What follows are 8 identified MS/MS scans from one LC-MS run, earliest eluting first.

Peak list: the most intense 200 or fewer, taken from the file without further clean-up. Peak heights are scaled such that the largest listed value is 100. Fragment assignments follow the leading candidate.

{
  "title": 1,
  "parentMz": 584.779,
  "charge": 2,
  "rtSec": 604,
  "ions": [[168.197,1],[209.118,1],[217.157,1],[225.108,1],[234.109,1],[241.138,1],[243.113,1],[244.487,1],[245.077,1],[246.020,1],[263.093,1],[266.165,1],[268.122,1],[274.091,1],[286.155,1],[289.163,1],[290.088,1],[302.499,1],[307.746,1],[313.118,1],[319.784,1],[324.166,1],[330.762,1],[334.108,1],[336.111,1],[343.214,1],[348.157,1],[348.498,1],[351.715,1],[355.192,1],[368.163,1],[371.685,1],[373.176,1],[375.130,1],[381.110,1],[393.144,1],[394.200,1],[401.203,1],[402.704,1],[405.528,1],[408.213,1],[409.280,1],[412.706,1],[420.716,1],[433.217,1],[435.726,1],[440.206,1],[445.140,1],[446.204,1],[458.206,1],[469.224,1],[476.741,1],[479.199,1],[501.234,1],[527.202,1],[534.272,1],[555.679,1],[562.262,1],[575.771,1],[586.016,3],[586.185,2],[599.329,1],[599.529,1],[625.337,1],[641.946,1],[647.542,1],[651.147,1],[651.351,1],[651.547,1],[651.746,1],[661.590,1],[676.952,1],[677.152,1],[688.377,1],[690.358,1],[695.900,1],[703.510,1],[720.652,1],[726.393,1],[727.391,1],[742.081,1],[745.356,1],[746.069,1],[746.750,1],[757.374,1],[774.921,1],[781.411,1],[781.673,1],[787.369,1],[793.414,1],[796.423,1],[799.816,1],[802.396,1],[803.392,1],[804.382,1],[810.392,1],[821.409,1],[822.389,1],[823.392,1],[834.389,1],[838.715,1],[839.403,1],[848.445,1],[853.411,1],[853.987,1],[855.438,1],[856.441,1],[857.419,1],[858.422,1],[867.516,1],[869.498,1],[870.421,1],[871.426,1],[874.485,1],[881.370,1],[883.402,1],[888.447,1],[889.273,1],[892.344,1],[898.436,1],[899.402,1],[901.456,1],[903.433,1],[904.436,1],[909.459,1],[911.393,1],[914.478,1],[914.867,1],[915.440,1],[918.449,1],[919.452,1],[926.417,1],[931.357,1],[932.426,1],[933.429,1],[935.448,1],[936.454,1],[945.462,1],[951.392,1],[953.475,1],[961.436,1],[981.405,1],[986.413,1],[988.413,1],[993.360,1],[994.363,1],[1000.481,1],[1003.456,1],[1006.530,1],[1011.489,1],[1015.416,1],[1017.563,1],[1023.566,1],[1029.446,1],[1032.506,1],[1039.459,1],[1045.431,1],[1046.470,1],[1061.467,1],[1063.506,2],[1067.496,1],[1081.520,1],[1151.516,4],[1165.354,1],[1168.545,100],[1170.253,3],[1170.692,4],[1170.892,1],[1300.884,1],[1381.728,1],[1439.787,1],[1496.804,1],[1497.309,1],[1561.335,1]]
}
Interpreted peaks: 234.109 [y2], 286.155 [b2], 348.157 [y3], 402.704 [b6-NH3^2], 433.217 [b3], 479.199 [y4], 534.272 [a4], 562.262 [b4], 575.771 [precursor-H2O^2], 690.358 [b5], 793.414 [a6], 804.382 [b6-NH3], 821.409 [b6], 883.402 [y7], 918.449 [b7-NH3], 919.452 [b7-NH3 M+1], 935.448 [b7], 936.454 [b7 M+1], 1046.470 [b8-NH3], 1063.506 [b8], 1168.545 [precursor]
Candidates, best first: {"REFEKMNQS": "very likely, 90%"}
Cleavages seen: 7 of 8
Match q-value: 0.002
Order taken from the database: R1-E2

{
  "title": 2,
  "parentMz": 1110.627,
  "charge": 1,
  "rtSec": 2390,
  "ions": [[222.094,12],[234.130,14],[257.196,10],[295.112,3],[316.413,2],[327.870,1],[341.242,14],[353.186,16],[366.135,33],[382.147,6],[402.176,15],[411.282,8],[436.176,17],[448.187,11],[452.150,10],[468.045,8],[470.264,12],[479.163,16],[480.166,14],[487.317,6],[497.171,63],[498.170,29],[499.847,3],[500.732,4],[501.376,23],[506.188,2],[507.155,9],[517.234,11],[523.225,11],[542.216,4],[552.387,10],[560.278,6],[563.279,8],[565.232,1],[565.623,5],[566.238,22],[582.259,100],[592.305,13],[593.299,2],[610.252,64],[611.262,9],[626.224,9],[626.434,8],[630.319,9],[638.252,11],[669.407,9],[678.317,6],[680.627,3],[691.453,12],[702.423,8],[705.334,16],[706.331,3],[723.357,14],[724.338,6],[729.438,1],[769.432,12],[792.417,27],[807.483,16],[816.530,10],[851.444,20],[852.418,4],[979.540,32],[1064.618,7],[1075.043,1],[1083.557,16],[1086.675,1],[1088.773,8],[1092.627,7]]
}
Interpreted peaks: 295.112 [b2], 366.135 [internal YSD], 382.147 [b3], 479.163 [b4-H2O], 497.171 [b4], 498.170 [b4 M+1], 501.376 [y4], 582.259 [a5], 610.252 [b5], 611.262 [b5 M+1], 705.334 [b6-H2O], 706.331 [b6-H2O M+1], 723.357 [b6], 816.530 [y7], 851.444 [b7], 979.540 [b8], 1092.627 [precursor-H2O]
Candidates, best first: {"MYSDLIKKI": "near certain, 99%"}
Cleavages seen: 7 of 8
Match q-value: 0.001
Order taken from the database: M1-Y2

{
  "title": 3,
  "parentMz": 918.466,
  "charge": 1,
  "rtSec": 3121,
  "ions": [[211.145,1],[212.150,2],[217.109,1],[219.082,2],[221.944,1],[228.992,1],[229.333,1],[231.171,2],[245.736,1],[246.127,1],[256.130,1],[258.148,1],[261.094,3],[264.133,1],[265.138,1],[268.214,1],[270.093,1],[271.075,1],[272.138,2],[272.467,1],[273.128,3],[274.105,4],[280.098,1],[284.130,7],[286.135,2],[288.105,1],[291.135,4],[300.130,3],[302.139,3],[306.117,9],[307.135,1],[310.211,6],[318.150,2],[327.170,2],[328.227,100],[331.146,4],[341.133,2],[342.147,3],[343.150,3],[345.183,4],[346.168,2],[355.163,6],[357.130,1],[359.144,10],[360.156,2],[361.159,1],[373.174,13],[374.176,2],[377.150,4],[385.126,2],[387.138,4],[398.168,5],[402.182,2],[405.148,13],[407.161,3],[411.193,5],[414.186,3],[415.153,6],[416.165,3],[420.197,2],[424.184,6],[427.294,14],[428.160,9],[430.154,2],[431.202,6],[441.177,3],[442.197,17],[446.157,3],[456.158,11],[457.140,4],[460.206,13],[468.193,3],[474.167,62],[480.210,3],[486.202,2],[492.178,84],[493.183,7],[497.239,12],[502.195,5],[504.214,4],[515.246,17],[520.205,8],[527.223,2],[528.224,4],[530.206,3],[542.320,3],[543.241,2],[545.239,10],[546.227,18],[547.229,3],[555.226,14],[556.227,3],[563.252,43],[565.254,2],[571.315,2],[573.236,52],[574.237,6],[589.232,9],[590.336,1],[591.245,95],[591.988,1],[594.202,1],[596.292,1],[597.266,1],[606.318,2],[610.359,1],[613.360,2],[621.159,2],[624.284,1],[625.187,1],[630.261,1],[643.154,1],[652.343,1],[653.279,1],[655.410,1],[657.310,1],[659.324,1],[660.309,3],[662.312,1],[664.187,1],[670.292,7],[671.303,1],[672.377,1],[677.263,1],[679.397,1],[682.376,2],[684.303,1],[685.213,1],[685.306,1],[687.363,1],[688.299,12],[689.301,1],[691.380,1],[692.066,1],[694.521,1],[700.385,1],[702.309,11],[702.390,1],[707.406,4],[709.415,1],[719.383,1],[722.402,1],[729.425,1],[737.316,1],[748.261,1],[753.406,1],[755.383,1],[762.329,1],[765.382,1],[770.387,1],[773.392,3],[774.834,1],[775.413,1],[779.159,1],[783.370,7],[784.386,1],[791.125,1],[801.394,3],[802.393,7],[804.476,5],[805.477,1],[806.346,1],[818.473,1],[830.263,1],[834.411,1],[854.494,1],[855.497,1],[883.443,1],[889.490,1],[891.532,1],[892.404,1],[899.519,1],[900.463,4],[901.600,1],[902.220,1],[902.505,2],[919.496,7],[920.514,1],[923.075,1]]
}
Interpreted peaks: 211.145 [internal PL], 219.082 [b2], 231.171 [y2], 274.105 [internal SAD], 306.117 [b3], 310.211 [y3-H2O], 328.227 [y3], 359.144 [b4-H2O], 373.174 [internal SADV], 374.176 [internal SADV M+1], 377.150 [b4], 405.148 [internal MSAD], 427.294 [y4], 474.167 [b5-H2O], 492.178 [b5], 493.183 [b5 M+1], 542.320 [y5], 563.252 [a6], 573.236 [b6-H2O], 574.237 [b6-H2O M+1], 591.245 [b6], 613.360 [y6], 660.309 [a7], 670.292 [b7-H2O], 671.303 [b7-H2O M+1], 682.376 [y7-H2O], 688.299 [b7], 689.301 [b7 M+1], 700.385 [y7], 773.392 [a8], 783.370 [b8-H2O], 784.386 [b8-H2O M+1], 801.394 [b8], 900.463 [precursor-H2O]
Candidates, best first: {"SMSADVPLV": "near certain, 99%"}
Cleavages seen: 7 of 8
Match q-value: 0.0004
Order taken from the database: S1-M2

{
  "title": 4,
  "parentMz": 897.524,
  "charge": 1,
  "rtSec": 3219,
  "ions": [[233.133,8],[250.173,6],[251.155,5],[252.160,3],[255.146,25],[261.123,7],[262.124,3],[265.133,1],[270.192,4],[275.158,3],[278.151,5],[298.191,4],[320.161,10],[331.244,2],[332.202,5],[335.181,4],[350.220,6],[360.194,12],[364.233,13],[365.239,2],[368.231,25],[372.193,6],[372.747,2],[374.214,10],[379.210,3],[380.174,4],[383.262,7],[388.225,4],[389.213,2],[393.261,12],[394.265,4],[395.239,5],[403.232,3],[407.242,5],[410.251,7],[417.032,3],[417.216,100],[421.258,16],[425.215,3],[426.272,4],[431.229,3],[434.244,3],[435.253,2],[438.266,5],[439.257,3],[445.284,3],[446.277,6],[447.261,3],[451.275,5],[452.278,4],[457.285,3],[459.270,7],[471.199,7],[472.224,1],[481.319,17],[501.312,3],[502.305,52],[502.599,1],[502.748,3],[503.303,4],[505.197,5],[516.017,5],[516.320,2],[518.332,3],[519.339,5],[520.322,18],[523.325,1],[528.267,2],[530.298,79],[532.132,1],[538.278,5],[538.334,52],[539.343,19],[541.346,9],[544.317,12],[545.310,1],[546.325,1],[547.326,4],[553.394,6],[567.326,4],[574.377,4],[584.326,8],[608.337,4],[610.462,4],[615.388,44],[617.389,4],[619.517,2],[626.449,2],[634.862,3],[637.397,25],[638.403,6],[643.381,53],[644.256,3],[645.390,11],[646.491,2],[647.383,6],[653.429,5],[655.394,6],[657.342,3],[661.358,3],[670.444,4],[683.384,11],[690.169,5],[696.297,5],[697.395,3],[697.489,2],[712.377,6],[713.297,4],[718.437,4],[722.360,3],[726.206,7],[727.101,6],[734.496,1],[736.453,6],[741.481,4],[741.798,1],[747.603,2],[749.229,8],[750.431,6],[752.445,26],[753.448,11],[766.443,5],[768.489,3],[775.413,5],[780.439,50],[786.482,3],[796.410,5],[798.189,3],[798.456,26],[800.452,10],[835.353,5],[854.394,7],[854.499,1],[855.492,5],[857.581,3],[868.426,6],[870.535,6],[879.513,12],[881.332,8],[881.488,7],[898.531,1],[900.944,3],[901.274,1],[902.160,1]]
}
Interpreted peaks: 233.133 [a2], 251.155 [internal LH], 255.146 [y2], 261.123 [b2], 262.124 [b2 M+1], 320.161 [internal YVG], 332.202 [a3], 350.220 [y3-H2O], 360.194 [b3], 364.233 [internal ILH], 365.239 [internal ILH M+1], 368.231 [y3], 383.262 [internal VGIL], 389.213 [a4], 417.216 [b4], 421.258 [internal GILH], 481.319 [y4], 502.305 [a5], 503.303 [a5 M+1], 530.298 [b5], 538.334 [y5], 539.343 [y5 M+1], 615.388 [a6], 637.397 [y6], 638.403 [y6 M+1], 643.381 [b6], 752.445 [a7], 753.448 [a7 M+1], 780.439 [b7], 800.452 [y7], 879.513 [precursor-H2O]
Candidates, best first: {"PYVGILHV": "near certain, 99%"}
Cleavages seen: 7 of 7
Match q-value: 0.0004
Order taken from the database: none

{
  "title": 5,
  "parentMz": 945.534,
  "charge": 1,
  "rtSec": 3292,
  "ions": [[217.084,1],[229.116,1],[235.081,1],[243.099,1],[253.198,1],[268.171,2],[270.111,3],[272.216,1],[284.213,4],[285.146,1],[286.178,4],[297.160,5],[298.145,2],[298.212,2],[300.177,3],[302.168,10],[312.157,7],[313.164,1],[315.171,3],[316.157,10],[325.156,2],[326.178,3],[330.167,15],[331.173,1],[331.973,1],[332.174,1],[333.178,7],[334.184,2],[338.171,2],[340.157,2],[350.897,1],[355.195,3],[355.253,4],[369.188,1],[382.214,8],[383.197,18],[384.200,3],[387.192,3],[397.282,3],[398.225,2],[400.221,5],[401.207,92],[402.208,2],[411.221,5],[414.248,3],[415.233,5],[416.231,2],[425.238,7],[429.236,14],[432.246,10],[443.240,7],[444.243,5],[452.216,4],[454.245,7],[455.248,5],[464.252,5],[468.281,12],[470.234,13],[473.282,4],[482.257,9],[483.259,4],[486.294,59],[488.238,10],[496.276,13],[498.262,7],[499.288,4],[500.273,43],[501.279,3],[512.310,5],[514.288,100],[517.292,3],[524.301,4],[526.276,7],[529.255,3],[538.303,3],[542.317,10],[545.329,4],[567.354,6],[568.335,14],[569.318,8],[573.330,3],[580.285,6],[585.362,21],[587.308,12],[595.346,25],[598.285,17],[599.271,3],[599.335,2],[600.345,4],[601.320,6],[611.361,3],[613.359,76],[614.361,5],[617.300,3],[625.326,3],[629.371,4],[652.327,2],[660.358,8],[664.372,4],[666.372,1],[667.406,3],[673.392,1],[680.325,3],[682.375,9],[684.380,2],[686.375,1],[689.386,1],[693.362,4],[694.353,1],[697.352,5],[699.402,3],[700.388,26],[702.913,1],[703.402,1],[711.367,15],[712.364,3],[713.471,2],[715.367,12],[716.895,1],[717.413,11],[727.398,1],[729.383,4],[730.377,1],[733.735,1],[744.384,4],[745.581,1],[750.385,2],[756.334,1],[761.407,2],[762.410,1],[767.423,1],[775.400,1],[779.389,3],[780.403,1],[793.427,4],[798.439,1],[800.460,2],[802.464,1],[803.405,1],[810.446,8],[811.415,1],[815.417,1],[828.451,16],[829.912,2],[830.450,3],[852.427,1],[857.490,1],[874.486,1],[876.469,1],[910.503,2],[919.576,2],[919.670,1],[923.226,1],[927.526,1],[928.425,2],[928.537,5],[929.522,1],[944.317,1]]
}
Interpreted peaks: 217.084 [internal TD], 229.116 [internal DI], 286.178 [b3], 312.157 [internal LTD-H2O], 313.164 [internal LTD-H2O M+1], 315.171 [y3-H2O], 330.167 [internal LTD], 331.173 [internal LTD M+1], 333.178 [y3], 334.184 [y3 M+1], 383.197 [b4-H2O], 384.200 [b4-H2O M+1], 401.207 [b4], 402.208 [b4 M+1], 429.236 [internal TDIV], 432.246 [y4], 486.294 [a5], 496.276 [b5-H2O], 514.288 [b5], 545.329 [y5], 585.362 [a6], 595.346 [b6-H2O], 613.359 [b6], 614.361 [b6 M+1], 660.358 [y6], 682.375 [b7-H2O], 700.388 [b7], 744.384 [y7-NH3], 761.407 [y7], 762.410 [y7 M+1], 800.460 [a8], 810.446 [b8-H2O], 811.415 [b8-NH3], 828.451 [b8], 874.486 [y8], 927.526 [precursor-H2O]
Candidates, best first: {"ALTDIVSQV": "very likely, 95%"}
Cleavages seen: 8 of 8
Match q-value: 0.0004
Order taken from the database: none

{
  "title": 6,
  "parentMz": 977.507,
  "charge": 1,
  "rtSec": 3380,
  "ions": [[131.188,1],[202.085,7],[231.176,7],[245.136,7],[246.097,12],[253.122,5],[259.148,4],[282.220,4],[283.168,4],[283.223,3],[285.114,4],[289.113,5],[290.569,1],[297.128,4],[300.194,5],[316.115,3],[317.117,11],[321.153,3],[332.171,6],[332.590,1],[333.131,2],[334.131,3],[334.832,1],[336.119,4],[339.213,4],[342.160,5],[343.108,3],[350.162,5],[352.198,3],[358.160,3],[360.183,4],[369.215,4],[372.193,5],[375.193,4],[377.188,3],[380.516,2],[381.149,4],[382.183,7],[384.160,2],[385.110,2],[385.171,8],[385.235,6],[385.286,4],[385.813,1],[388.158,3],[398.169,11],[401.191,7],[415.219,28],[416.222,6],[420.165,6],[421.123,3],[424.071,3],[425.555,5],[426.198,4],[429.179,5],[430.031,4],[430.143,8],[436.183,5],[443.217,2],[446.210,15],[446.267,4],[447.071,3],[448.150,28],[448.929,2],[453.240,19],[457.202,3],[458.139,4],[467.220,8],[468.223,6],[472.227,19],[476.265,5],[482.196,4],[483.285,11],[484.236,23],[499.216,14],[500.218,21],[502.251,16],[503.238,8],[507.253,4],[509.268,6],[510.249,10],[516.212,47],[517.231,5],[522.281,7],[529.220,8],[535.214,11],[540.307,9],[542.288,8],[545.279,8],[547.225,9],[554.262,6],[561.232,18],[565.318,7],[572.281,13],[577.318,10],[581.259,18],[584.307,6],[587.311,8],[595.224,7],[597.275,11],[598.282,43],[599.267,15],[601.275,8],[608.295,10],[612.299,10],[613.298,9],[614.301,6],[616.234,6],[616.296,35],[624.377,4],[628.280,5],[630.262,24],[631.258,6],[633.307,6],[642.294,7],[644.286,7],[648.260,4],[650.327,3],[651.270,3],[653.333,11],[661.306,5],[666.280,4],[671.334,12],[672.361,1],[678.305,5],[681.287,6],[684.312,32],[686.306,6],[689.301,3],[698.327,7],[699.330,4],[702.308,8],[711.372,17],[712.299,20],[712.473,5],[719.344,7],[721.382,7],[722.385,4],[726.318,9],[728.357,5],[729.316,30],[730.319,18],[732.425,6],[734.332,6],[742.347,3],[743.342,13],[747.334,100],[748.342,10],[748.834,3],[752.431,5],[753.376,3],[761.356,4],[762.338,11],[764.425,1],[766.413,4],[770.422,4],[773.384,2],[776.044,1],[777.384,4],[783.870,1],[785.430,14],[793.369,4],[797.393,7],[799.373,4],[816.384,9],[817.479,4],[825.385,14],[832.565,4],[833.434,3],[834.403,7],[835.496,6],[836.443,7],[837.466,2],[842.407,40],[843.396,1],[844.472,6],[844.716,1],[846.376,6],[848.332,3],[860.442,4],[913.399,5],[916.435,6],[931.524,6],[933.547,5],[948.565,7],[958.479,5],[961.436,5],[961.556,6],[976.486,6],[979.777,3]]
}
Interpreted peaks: 231.176 [y2], 300.194 [b3], 415.219 [b4], 416.222 [b4 M+1], 446.210 [internal SNML], 448.150 [internal DSNM], 476.265 [y4], 484.236 [b5-H2O], 502.251 [b5], 545.279 [y5-H2O], 598.282 [b6-H2O], 599.267 [b6-NH3], 616.296 [b6], 678.305 [y6], 719.344 [a7], 729.316 [b7-H2O], 730.319 [b7-H2O M+1], 747.334 [b7], 748.342 [b7 M+1], 777.384 [y7], 842.407 [b8-H2O], 843.396 [b8-NH3]
Candidates, best first: {"SLVDSNMLV": "near certain, 99%"}
Cleavages seen: 6 of 8
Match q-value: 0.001
Order taken from the database: S1-L2, L8-V9

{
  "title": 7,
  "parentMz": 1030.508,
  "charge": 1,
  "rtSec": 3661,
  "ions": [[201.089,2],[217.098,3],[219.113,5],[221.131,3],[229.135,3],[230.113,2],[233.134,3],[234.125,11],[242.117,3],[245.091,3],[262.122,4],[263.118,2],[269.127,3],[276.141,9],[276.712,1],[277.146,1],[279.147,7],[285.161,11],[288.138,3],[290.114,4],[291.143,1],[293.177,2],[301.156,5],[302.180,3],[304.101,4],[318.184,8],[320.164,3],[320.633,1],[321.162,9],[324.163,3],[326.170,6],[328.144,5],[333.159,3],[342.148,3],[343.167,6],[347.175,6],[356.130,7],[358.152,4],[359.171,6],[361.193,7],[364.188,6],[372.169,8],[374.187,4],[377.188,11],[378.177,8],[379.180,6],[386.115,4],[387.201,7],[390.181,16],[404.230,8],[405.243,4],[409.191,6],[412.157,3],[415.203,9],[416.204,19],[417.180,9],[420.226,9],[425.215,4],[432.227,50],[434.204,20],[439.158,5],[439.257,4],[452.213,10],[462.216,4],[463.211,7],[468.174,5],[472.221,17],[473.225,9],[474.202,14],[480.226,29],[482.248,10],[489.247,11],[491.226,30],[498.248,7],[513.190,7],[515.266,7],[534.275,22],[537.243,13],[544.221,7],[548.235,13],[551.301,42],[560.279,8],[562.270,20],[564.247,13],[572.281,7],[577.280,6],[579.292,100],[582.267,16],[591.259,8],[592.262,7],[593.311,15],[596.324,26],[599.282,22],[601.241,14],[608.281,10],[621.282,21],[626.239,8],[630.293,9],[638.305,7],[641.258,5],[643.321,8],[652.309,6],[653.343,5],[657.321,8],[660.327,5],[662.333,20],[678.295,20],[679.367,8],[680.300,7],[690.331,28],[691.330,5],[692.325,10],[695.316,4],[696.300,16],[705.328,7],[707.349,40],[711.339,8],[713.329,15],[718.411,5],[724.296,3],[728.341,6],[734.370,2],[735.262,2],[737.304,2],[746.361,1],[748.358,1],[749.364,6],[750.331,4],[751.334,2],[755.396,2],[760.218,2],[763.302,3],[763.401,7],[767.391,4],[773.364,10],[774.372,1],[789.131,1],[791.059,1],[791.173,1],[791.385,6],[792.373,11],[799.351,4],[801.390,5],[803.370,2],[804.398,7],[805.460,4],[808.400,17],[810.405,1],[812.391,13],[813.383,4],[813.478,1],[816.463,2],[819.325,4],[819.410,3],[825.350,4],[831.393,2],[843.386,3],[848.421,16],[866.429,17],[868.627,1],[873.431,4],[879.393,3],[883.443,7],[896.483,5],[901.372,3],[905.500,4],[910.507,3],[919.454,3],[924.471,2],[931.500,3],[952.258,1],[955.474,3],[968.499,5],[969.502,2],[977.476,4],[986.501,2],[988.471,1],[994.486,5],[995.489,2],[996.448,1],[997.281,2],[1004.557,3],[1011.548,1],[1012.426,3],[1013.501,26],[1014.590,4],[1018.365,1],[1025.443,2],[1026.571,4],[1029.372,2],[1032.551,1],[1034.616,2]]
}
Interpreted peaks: 219.113 [b2], 285.161 [internal AVN], 318.184 [b3], 324.163 [y3], 359.171 [internal FQT-H2O], 361.193 [internal VNF], 377.188 [internal FQT], 390.181 [internal NFQ], 404.230 [a4], 415.203 [b4-NH3], 432.227 [b4], 434.204 [y4-H2O], 452.213 [y4], 489.247 [internal VNFQ], 491.226 [internal NFQT], 551.301 [a5], 562.270 [b5-NH3], 579.292 [b5], 582.267 [y5-NH3], 599.282 [y5], 690.331 [b6-NH3], 691.330 [b6-NH3 M+1], 695.316 [y6-H2O], 696.300 [y6-NH3], 707.349 [b6], 713.329 [y6], 791.385 [b7-NH3], 808.400 [b7], 812.391 [y7], 813.383 [y7 M+1], 883.443 [y8]
Candidates, best first: {"FAVNFQTGF": "near certain, 99%"}
Cleavages seen: 7 of 8
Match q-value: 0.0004
Order taken from the database: G8-F9

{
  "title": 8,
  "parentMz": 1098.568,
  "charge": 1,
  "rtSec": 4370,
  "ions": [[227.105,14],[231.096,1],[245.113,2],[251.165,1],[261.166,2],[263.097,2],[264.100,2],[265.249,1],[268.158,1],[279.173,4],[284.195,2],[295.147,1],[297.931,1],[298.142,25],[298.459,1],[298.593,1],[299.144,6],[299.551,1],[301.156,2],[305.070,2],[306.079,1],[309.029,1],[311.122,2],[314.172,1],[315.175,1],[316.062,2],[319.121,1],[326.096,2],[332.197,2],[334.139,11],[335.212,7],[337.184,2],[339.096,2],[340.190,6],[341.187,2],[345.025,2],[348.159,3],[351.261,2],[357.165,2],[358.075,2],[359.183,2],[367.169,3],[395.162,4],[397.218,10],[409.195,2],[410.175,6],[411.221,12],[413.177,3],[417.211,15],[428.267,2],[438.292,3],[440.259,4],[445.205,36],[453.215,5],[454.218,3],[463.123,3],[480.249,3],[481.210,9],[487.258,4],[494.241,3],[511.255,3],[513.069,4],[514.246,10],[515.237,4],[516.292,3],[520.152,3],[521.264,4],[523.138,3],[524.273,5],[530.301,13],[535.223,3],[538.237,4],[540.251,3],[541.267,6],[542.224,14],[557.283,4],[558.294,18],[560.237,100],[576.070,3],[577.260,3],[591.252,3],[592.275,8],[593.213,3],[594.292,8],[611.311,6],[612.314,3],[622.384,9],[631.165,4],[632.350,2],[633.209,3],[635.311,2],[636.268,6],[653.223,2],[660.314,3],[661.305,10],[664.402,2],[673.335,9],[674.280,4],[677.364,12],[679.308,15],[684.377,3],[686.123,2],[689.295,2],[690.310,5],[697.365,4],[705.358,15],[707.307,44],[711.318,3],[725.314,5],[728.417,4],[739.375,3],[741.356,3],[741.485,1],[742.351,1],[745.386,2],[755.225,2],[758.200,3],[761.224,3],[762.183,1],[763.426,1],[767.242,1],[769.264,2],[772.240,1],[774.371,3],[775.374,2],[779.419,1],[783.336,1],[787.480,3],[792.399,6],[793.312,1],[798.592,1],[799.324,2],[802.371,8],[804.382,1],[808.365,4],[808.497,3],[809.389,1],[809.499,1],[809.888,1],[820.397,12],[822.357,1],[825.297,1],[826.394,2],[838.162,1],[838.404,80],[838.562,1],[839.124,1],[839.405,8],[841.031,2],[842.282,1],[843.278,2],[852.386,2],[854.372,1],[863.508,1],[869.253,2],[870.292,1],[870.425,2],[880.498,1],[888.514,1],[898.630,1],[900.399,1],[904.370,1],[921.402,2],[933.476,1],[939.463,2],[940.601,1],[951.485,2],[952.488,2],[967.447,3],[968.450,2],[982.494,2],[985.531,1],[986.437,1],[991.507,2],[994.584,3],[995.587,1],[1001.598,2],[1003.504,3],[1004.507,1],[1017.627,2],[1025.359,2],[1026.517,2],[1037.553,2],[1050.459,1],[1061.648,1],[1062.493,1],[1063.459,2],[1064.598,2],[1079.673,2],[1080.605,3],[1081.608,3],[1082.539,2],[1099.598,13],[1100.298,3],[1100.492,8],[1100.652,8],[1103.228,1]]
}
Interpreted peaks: 261.166 [b2], 279.173 [y2], 298.142 [internal PEA], 299.144 [internal PEA M+1], 334.139 [internal AFD], 340.190 [internal LPE], 341.187 [internal LPE M+1], 348.159 [internal EAF], 410.175 [internal FDF], 411.221 [internal LPEA], 445.205 [internal PEAF], 481.210 [internal AFDF], 487.258 [b4], 530.301 [a5], 541.267 [y4], 558.294 [b5], 560.237 [internal PEAFD], 594.292 [y5-H2O], 677.364 [a6], 705.358 [b6], 707.307 [internal PEAFDF], 741.356 [y6], 742.351 [y6 M+1], 792.399 [a7], 802.371 [b7-H2O], 820.397 [b7], 838.404 [y7], 839.405 [y7 M+1], 933.476 [y8-H2O], 939.463 [a8], 951.485 [y8], 952.488 [y8 M+1], 967.447 [b8], 968.450 [b8 M+1]
Candidates, best first: {"FLPEAFDFI": "near certain, 99%"}
Cleavages seen: 8 of 8
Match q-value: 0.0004
Order taken from the database: none

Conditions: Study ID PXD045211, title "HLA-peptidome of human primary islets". The sample analysed here came from Homo sapiens. The sample: material: pancreatic islets; clinical group: non-diabetic donor; treatment: none (untreated); extract: HLA class I-bound peptides (W6/32 immunoprecipitation). Sample preparation did not include digestion with a protease. What were the spectra measured on? timsTOF SCP.